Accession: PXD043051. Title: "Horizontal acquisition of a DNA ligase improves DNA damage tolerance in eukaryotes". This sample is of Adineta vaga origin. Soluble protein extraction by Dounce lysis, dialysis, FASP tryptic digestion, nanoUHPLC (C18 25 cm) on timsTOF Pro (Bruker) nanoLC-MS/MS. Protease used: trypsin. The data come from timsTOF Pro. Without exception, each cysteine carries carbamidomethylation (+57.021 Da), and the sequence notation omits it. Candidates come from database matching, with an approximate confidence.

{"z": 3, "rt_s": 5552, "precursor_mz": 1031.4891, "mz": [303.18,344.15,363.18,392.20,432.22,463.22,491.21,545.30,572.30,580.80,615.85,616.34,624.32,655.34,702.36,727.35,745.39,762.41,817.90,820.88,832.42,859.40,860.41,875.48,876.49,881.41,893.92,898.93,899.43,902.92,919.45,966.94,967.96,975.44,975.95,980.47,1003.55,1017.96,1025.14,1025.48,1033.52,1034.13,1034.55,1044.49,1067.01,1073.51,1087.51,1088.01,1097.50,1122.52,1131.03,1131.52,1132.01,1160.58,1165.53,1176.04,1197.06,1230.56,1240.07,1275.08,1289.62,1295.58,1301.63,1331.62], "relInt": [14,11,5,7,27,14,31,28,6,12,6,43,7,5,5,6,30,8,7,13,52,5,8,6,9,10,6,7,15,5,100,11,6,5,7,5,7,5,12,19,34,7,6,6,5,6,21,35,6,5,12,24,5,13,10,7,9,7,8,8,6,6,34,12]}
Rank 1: VDEFPLCVHLVSDEYEQLSSEALEAGR
Assignment confidence: 99%
Next best: none
Elemental formula: C134H206N34O48S
Precursor mass error: +0.3 ppm
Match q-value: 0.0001
Observed mass: 3091.445 Da
Order not fixed by the main ion series: V1-E3, P5-V8, L10-V11, S12-E14, Q17-L18, A25-R27
Assignments: 303.18: y(3), 344.15: b(3), 432.22: y(4), 463.22: a(4), 491.21: b(4), 545.30: y(5), 580.80: y(11)++, 616.34: y(6), 655.34: b(11)++, 745.39: y(7), 820.88: b(14)++, 832.42: y(8), 919.45: y(9), 966.94: b(16)++, 1025.48: prec-H2O+++, 1067.01: y(19)++, 1087.51: b(18)++, 1088.01: b(18)++ 13C, 1097.50: b(9), 1122.52: b(19)-NH3++, 1131.03: b(19)++, 1131.52: b(19)++ 13C, 1160.58: y(11), 1165.53: b(20)-H2O++, 1230.56: b(21)-NH3++, 1289.62: y(12), 1301.63: y(23)++